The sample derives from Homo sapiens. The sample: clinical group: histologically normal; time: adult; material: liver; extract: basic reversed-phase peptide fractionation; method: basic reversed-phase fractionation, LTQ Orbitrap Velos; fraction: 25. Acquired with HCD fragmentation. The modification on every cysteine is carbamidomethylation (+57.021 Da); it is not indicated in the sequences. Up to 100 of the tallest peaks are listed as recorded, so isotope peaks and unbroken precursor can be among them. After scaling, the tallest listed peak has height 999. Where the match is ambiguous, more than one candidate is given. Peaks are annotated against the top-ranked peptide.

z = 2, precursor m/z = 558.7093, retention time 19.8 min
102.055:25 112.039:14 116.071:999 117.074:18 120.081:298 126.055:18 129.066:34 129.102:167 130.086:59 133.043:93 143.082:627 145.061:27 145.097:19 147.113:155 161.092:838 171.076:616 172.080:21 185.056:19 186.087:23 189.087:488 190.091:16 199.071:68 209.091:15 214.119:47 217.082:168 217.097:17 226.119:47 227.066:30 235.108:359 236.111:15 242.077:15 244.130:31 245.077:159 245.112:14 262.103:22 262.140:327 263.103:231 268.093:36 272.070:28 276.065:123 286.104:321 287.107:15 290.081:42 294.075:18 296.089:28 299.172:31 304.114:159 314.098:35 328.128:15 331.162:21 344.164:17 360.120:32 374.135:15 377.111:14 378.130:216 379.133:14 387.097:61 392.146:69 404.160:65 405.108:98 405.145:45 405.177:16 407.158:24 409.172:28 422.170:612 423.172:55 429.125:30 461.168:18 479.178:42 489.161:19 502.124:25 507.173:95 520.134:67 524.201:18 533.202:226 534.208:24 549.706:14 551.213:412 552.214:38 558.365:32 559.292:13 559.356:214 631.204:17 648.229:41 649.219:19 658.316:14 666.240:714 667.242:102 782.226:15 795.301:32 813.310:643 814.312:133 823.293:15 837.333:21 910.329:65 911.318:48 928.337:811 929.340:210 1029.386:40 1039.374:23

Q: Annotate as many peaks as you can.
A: 147.11 [y1], 262.14 [y2], 422.17 [y3], 551.21 [y4], 666.24 [y5], 813.31 [y6], 407.16 [y6++], 928.34 [y7], 1029.39 [y8], 189.09 [b2], 304.11 [b3], 129.10 [y1-H2O], 130.09 [y1-NH3], 244.13 [y2-H2O], 245.11 [y2-NH3], 404.16 [y3-H2O], 405.15 [y3-NH3], 533.20 [y4-H2O], 648.23 [y5-H2O], 649.22 [y5-NH3], 795.30 [y6-H2O], 910.33 [y7-H2O], 171.08 [b2-H2O], 286.10 [b3-H2O], 161.09 [a2], 549.71 [precursor-H2O++], 199.07 [internal-TD-H2O], 217.08 [internal-TD], 227.07 [internal-DE-H2O], 235.11 [internal-DF-CO], 245.08 [internal-DE], 263.10 [internal-DF], 272.07 [internal-EC-H2O], 276.07 [internal-CD], 290.08 [internal-EC], 374.14 [internal-FDE-H2O], 378.13 [internal-DFD], 387.10 [internal-DEC-H2O], 392.15 [internal-FDE], 405.11 [internal-DEC], 479.18 [internal-TDFD], 507.17 [internal-DFDE], 520.13 [internal-DECD], 102.06 [E immonium], 120.08 [F immonium], 133.04 [C(cam) immonium], 172.08 [b2-H2O isotope], 190.09 [b2 isotope], 236.11 [internal-DF-CO isotope], 287.11 [b3-H2O isotope], 379.13 [internal-DFD isotope], 423.17 [y3 isotope], 534.21 [y4-H2O isotope], 552.21 [y4 isotope], 667.24 [y5 isotope], 814.31 [y6 isotope], 929.34 [y7 isotope]

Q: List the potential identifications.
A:
1. STDFDECDK - 0.99

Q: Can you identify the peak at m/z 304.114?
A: Ion b3 is the peak at m/z 304.114: the first 3 residues (STD), charge 1+.

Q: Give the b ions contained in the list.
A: b2 and b3.